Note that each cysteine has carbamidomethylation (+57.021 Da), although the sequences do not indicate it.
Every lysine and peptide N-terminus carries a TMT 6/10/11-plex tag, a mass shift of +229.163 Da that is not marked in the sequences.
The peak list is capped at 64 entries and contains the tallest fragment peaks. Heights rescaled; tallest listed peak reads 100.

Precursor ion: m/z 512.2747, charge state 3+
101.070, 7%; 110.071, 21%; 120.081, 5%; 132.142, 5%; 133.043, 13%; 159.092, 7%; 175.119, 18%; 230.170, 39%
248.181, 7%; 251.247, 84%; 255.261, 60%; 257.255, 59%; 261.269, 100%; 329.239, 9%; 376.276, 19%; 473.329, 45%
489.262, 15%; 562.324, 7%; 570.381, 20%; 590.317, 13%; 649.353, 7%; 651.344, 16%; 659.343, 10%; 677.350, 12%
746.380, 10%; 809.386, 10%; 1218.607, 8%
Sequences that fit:
#1 VCTSCQPPK: 99%
Formula: C59[13C]8H113N15[15N]2O19S2 | Monoisotopic mass: 1533.8049 Da | Precursor mass error: -1.7 ppm | Share of listed intensity explained: 32% | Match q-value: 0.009 | From protein: Tyrosine-protein kinase ephrin type A/B receptor-like domain-containing protein (MGAL_10B092396B, A0A8B6CB28) | Species: Mytilus galloprovincialis | Observed mass: 1533.802 Da | Order not shown by the fragments: C2-T3, C5-Q6
Marked peaks: 101.070 [immonium Q]; 133.043 [immonium C(cam)]; 230.170 [intact tag]; 329.239 [b1]; 376.276 [y1]; 473.329 [y2]; 562.324 [a3]; 570.381 [y3]; 590.317 [b3]; 649.353 [a4]; 659.343 [b4-H2O]; 677.350 [b4]

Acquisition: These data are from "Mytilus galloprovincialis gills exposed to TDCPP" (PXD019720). The specimen is from Mytilus galloprovincialis. The sample: run type: fraction series; material: gills; mixed conditions: control, solvent control (acetone) and TDCPP 10 µg/L at 7 and 28 days; extract: high pH reversed-phase peptide fraction; fraction: fraction 5. Enzymatic digestion was performed using trypsin. Instrument = LTQ Orbitrap Elite.